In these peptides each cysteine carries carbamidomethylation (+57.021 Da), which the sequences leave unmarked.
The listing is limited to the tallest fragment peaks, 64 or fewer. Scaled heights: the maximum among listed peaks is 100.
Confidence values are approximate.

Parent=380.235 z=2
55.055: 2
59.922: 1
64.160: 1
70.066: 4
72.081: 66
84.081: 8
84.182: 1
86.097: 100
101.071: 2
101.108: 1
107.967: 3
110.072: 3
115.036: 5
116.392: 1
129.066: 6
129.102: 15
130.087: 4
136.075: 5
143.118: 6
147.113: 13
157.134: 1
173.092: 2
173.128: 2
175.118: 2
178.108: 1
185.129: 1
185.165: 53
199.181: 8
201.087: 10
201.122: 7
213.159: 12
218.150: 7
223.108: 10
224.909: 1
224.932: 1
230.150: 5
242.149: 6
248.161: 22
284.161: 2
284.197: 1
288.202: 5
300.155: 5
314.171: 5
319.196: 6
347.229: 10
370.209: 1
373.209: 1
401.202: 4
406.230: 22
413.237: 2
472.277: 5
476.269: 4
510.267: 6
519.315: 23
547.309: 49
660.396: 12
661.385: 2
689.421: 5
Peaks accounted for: 147.113 = y1 | 248.161 = y2 | 347.229 = y3 | 476.269 = y4 | 547.309 = y5 | 660.396 = y6 | 213.159 = b2 | 284.197 = b3 | 413.237 = b4 | 129.102 = y1-H2O | 130.087 = y1-NH3 | 230.150 = y2-H2O | 185.165 = a2 | 157.134 = int(LA-CO) | 173.092 = int(AE-CO) | 173.128 = int(VT-CO) | 185.129 = int(LA) | 201.087 = int(AE) | 201.122 = int(VT) | 300.155 = int(AEV) | 314.171 = int(LAE) | 401.202 = int(AEVT) | 72.081 = V immonium | 84.081 = K-NH3 immonium | 86.097 = L/I immonium | 101.108 = K immonium
Possible identities:
1. VLAEVTK: 99%
Calculated monoisotopic mass: 758.4538 Da
Matched intensity: 73%
Bonds covered: 6 of 6
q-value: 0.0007
Order taken from the database: none

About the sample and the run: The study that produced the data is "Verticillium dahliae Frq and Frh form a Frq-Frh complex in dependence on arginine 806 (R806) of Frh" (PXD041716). Species sampled: Verticillium dahliae JR2. Mycelia grown 2 days in simulated xylem medium in light; GFP-trap pull-down; chloroform-methanol extraction; trypsin digestion with RapiGest; StageTip cleanup; LC-MS/MS on Q Exactive HF (HCD); MaxQuant/Perseus label-free analysis. Experimental condition: strain: JR2; material: mycelium; medium: simulated xylem medium; time: 2 days; extract: GFP pull-down eluate. The peptides result from digestion with trypsin. Spectra from Q Exactive HF. Where isotope peaks gave a fragment's charge, it was converted to its singly charged m/z.